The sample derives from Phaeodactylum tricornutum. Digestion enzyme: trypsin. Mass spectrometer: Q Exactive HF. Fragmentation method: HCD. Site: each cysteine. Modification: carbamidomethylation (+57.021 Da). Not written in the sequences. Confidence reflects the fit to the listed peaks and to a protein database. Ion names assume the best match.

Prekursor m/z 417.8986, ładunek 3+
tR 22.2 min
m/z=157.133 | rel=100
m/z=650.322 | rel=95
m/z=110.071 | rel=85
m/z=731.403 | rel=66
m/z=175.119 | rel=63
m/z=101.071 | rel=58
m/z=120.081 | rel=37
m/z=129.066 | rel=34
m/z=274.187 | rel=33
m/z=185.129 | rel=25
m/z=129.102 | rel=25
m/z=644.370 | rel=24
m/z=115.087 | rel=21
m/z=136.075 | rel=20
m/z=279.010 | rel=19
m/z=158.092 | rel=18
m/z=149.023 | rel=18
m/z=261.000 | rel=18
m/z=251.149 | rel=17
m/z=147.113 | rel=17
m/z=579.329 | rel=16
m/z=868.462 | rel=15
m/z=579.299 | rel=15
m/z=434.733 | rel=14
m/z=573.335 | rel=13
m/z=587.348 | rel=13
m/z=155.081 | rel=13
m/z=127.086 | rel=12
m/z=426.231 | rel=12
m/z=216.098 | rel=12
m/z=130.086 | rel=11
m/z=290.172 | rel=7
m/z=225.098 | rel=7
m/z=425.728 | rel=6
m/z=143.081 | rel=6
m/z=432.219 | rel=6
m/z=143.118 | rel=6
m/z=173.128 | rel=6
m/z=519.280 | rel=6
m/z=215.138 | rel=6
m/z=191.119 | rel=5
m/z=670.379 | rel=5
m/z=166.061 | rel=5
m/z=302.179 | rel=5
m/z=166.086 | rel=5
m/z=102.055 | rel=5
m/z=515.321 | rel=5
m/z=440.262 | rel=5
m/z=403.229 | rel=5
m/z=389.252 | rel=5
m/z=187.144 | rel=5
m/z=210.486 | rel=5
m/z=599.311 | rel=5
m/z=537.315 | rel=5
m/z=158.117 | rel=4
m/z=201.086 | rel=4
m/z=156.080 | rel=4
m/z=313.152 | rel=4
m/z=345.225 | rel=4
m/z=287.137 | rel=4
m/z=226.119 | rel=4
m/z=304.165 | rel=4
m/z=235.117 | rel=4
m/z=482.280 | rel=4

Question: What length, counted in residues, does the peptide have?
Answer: 13 residues long.

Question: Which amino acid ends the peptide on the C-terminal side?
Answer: Arginine, i.e. R.

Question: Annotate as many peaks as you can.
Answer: 110.071 = imm H, 731.403 = y7, 175.119 = y1, 101.071 = a2, 129.066 = b2, 274.187 = y2, 644.370 = y6, 158.092 = y1-NH3, 868.462 = y8, 434.733 = y8++, 573.335 = y5, 216.098 = internal SAG, 425.728 = y8-H2O++, 102.055 = imm E, 403.229 = y3

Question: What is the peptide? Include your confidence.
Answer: {"GAAALHSAGIEVR": 0.99}

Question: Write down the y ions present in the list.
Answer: y1, y2, y3, y5, y6, y7 and y8.

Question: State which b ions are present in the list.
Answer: b2.